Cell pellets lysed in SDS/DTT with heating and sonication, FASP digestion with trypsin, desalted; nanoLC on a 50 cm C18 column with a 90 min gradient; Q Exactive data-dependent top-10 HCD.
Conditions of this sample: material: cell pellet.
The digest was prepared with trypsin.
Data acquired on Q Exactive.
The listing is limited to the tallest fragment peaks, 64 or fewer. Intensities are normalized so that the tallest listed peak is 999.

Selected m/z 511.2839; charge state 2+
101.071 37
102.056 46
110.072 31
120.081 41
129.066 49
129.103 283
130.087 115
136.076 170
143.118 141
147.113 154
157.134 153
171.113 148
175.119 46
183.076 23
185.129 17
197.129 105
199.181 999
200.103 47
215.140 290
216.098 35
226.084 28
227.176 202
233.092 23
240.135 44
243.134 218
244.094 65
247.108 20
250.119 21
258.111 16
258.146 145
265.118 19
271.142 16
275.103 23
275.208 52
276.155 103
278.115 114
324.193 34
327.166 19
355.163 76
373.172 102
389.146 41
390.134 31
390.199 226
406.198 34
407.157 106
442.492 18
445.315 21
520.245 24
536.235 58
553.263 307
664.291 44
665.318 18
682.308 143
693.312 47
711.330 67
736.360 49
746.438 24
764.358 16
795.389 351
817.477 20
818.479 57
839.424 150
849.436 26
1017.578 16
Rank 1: LILEYNEK, probability 0.99
Molecular formula: C47H76N10O15
Mass error: +4.0 ppm
Matched intensity: 72%
Backbone bonds with an ion: 6 of 7
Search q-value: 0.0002
Protein: Transcription elongation factor GreA (greA, A0A0B7GV08)
Location: 248-255
Precursor neutral mass: 1020.553 Da
Annotated peaks: 147.113 -> y1, 276.155 -> y2, 390.199 -> y3, 553.263 -> y4, 682.308 -> y5, 795.389 -> y6, 227.176 -> b2, 129.103 -> y1-H2O, 130.087 -> y1-NH3, 258.146 -> y2-H2O, 373.172 -> y3-NH3, 536.235 -> y4-NH3, 664.291 -> y5-H2O, 199.181 -> a2, 215.140 -> internal LE-CO, 216.098 -> internal NE-CO, 226.084 -> internal NE-H2O, 243.134 -> internal LE, 244.094 -> internal NE, 250.119 -> internal YN-CO, 278.115 -> internal YN, 389.146 -> internal EYN-H2O, 406.198 -> internal LEY, 407.157 -> internal EYN, 520.245 -> internal LEYN, 102.056 -> imm E, 136.076 -> imm Y